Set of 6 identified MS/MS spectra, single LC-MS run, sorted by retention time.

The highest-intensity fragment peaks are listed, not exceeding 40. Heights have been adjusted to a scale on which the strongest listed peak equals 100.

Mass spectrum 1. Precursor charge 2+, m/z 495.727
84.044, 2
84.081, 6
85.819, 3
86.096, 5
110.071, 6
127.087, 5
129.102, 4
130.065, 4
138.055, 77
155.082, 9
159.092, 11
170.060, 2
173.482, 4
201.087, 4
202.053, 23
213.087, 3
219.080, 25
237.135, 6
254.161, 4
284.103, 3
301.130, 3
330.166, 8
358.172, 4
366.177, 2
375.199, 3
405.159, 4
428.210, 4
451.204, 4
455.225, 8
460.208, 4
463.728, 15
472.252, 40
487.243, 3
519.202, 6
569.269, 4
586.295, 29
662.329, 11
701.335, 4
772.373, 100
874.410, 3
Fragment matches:
y3+ +REA	375.199
y4+ +P	472.252
y5+ +N	586.295
y6+ +W	772.373
y7++ +M[+15.9949]	460.208
b2+ +AM[+15.9949]	219.080
b3+ +W	405.159
b4+ +N	519.202
b7++ +PRE	451.204
y2-H2O+	201.087
y3-NH3+	358.172
y4-NH3+	455.225
y5-NH3+	569.269
y7-CH4SO++	428.210
b2-CH4SO+	155.082
p-CH4SO++	463.728
internal PR	254.161
internal WN	301.130
Imm-E-H2O	84.044
Imm-W	159.092
Peptide: AM[+15.9949]WNPREA
Assignment confidence: secure, 99%
Modifications: oxidation on M2; Calculated mass: 989.4389 Da; Bond coverage: 6 of 7; Protein's organism: Homo sapiens

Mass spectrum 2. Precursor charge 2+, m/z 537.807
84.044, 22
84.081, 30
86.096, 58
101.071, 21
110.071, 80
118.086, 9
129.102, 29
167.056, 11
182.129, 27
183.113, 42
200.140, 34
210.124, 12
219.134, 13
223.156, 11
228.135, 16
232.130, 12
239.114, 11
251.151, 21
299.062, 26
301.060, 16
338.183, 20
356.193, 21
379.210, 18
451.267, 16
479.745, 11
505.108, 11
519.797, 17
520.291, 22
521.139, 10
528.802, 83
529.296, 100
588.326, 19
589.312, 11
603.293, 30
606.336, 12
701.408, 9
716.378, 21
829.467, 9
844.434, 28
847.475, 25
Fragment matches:
y1+ +V	118.086
y2+ +T	219.134
y3+ +H	356.193
y7+	847.475
b2+ +QV	228.135
b5+ +LQH	606.336
y3-H2O+	338.183
y6-H2O+	716.378
y7-H2O+	829.467
b2-H2O+	210.124
b4-H2O+	451.267
b5-H2O+	588.326
b5-NH3+	589.312
b6-H2O+	701.408
a1+	101.071
a2+	200.140
p-H2O++	528.802
p-NH3++	529.296
internal HL-CO	223.156
internal HT	239.114
internal HL	251.151
internal LQH	379.210
Imm-Q-NH3	84.044
Imm-L/I	86.096
Imm-H	110.071
Peptide: QVLQHLHTV
Assignment confidence: secure, 99%
Modifications: none; Calculated mass: 1073.5982 Da; Bond coverage: 5 of 8; Protein's organism: Homo sapiens

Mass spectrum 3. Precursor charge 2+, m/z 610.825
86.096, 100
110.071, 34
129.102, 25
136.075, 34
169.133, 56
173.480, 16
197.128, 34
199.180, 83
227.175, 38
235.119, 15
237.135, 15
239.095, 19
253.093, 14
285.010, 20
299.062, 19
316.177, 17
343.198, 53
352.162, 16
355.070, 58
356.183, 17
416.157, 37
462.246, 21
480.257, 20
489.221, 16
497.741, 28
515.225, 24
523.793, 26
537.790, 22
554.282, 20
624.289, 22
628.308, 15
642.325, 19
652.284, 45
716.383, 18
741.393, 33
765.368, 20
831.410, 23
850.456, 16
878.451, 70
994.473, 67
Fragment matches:
y4+	343.198
y5+ +H	480.257
y7+ +HV	716.383
y8+ +D	831.410
y9+ +Y	994.473
y9++	497.741
y10++ +L	554.282
b2+ +IL	227.175
b5+ +YDH	642.325
b6+ +V	741.393
b7+ +H	878.451
b9++ +PV	537.790
a2+	199.180
a7+	850.456
internal PV-CO	169.133
internal PV	197.128
internal HP	235.119
internal HV	237.135
internal DH	253.093
internal DHV	352.162
internal YDH	416.157
internal DHVH	489.221
internal YDHV	515.225
Imm-L/I	86.096
Imm-H	110.071
Imm-Y	136.075
Peptide: ILYDHVHPVGA
Assignment confidence: secure, 99%
Modifications: none; Calculated mass: 1219.6350 Da; Bond coverage: 8 of 10

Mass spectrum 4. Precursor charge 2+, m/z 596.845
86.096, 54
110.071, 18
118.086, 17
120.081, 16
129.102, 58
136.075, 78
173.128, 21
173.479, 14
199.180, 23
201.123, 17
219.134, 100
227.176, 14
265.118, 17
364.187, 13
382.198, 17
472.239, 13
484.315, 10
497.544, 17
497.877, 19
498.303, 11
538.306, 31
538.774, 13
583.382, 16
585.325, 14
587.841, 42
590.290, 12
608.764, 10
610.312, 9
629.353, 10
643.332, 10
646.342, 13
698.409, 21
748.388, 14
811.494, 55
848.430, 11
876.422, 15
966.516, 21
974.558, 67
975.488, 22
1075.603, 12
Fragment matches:
y1+ +V	118.086
y2+ +T	219.134
y3+ +Y	382.198
y5+ +DI	610.312
y8+ +KEV	966.516
b2+ +LI	227.176
b4+ +KE	484.315
b5+ +V	583.382
b6+ +D	698.409
b7+ +I	811.494
b8+ +Y	974.558
b9+ +T	1075.603
b9++	538.306
y2-H2O+	201.123
y3-H2O+	364.187
a2+	199.180
p-H2O++	587.841
internal YT	265.118
internal KEVD	472.239
Imm-L/I	86.096
Imm-Y	136.075
Peptide: LIKEVDIYTV
Assignment confidence: secure, 99%
Modifications: none; Calculated mass: 1191.6751 Da; Bond coverage: 7 of 9

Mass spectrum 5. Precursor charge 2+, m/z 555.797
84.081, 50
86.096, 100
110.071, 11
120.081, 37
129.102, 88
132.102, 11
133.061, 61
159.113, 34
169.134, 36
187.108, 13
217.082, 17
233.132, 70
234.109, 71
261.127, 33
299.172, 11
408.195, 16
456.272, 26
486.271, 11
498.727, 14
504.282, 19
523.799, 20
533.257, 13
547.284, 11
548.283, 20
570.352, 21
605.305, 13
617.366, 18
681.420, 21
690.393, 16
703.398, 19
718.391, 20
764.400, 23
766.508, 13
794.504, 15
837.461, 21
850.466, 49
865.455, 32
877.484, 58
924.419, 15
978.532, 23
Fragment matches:
y1+ +N	133.061
y2+ +T	234.109
y6+	703.398
y7+ +F	850.466
b2+ +M[+15.9949]L	261.127
b3+ +F	408.195
b6+ +DKL	764.400
b7+ +I	877.484
b8+ +T	978.532
y2-NH3+	217.082
a2+	233.132
p-CH4SO++	523.799
p-NH3++	547.284
internal LFDK	504.282
Imm-K-NH3	84.081
Imm-L/I	86.096
Imm-F	120.081
Peptide: M[+15.9949]LFDKLITN
Assignment confidence: secure, 99%
Modifications: oxidation on M1; Calculated mass: 1109.5791 Da; Bond coverage: 5 of 8; Protein's organism: Homo sapiens
Probable co-eluting peptide: RLYDGLFKV [z=2] - b4+ 548.283, b5+ 605.305, b6+ 718.391, b7+ 865.455

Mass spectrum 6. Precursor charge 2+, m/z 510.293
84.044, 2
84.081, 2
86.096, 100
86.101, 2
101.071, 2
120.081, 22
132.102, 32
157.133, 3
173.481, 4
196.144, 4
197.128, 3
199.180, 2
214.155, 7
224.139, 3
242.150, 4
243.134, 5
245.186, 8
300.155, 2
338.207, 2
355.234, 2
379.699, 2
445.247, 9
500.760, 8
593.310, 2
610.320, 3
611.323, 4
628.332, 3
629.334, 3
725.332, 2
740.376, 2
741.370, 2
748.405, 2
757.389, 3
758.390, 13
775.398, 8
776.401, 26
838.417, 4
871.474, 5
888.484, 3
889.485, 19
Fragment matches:
y1+ +L	132.102
y2+ +L	245.186
b2+ +QI	242.150
b3+ +L	355.234
b6+ +EGS	628.332
b7+ +F	775.398
b8+ +L	888.484
b2-H2O+	224.139
b3-NH3+	338.207
b6-H2O+	610.320
b7-H2O+	757.389
a1+	101.071
a2+	214.155
internal LE	243.134
internal LEG	300.155
Imm-E-H2O	84.044
Imm-L/I	86.096
Imm-F	120.081
Peptide: QILEGSFLL
Assignment confidence: secure, 99%
Modifications: none; Calculated mass: 1018.5699 Da; Bond coverage: 5 of 8; Protein's organism: Homo sapiens

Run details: The sample was prepared from Homo sapiens. Sample details: run type: fraction series; strain: SK-N-MC expressing HLA-A*02:01; material: cells; health: Ewing sarcoma; treatment: interferon gamma; dose: 100 IU/mL; time: 24 h; extract: HLA class I peptides (bb7.2 immunoprecipitation); fraction: 6. The peptides under study were measured in the absence of a protease digestion step. The peptide ions were fragmented by HCD; the mass spectrometer was Orbitrap Fusion.